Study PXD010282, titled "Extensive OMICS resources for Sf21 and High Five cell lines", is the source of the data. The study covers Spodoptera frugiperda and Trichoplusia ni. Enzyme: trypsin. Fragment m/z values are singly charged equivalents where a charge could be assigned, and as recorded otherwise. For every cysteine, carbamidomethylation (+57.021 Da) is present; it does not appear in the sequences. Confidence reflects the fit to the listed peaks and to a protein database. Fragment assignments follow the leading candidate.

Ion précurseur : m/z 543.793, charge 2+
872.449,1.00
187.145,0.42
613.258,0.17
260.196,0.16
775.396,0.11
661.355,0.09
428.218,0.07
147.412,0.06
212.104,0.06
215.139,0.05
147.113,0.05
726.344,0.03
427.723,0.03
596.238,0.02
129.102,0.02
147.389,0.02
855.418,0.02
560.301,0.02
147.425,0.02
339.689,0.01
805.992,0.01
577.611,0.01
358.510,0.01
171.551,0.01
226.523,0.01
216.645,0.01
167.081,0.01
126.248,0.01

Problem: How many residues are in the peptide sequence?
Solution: Its length is 10 residues.

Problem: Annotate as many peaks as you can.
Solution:
y1	147.113
y2	260.196
y5	560.301
y6	661.355
y7	775.396
y8	872.449
b2	215.139
y1-18	129.102
y8-17	855.418
y8-18^2+	427.723
y8-17^2+	428.218
a2	187.145
PN internal	212.104
PNTNAD internal	613.258

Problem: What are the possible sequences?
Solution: TLPNTNADIK, very high